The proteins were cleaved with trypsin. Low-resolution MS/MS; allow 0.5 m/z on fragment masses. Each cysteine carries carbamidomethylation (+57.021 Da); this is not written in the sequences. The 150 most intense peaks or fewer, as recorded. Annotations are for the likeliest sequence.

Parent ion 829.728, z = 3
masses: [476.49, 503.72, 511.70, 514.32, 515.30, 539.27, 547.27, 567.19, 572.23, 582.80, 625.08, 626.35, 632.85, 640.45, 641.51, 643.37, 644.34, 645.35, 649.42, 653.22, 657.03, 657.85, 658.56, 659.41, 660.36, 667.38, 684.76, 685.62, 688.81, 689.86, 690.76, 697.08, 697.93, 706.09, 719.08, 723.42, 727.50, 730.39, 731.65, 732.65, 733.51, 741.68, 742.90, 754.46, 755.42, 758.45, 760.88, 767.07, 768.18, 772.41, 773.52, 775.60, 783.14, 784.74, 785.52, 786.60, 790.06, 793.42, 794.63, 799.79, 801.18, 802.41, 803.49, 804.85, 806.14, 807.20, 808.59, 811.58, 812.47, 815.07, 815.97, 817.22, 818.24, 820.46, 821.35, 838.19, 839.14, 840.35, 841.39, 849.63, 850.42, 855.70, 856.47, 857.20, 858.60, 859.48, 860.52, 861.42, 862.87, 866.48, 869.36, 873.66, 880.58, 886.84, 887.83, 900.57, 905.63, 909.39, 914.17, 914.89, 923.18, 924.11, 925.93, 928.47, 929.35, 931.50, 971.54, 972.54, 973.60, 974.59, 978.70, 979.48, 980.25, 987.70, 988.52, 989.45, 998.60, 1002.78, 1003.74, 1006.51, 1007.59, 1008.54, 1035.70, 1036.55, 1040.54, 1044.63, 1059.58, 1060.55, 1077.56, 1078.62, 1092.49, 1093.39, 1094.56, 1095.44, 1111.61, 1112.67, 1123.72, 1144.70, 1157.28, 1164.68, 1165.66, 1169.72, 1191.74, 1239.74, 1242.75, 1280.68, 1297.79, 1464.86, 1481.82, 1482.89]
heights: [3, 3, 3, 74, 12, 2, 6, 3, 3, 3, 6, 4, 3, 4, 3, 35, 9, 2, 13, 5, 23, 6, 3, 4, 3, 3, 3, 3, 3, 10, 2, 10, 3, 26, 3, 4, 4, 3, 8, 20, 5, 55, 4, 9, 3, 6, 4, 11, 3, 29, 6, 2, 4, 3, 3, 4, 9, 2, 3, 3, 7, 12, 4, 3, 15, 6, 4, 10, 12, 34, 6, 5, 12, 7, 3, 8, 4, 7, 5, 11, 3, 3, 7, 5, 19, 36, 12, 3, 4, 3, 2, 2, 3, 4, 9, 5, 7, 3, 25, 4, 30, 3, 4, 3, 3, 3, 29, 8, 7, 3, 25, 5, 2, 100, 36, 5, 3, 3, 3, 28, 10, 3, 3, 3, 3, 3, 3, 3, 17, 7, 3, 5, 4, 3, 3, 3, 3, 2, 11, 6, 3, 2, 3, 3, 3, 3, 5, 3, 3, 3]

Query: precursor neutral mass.
The expression (m/z − 1.00728) × 3 evaluates to 2486.162 Da.

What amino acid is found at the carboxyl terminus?
The residue is arginine (R).

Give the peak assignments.
514.32	y4+
515.30	y4+ M+1
643.37	y5+
644.34	y5+ M+1
649.42	b12++
697.08	b13-H2O++ or y18+++
706.09	b13++
732.65	b14-H2O++
741.68	b14++
754.46	y6-H2O+
772.41	y6+
773.52	y6+ M+1
806.14	b15-H2O++
815.07	b15++
849.63	b16-H2O++
856.47	b8+
858.60	b16++
859.48	y7+
860.52	y7+ M+1
914.17	b17-H2O++
923.18	b17++
978.70	b18-H2O++
987.70	b18++
1006.51	y8+
1007.59	y8+ M+1
1040.54	b10+
1077.56	y9+
1078.62	y9+ M+1
1111.61	b11+
1157.28	b21++
1481.82	b14+
1482.89	b14+ M+1

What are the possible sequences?
QLSAFHGDPSAWLAFSEEPNQR
Confidence: 0.99

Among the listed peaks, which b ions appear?
b8, b10, b11, b12, b13, b14, b15, b16, b17, b18 and b21.

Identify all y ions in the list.
y4, y5, y6, y7, y8 and y9.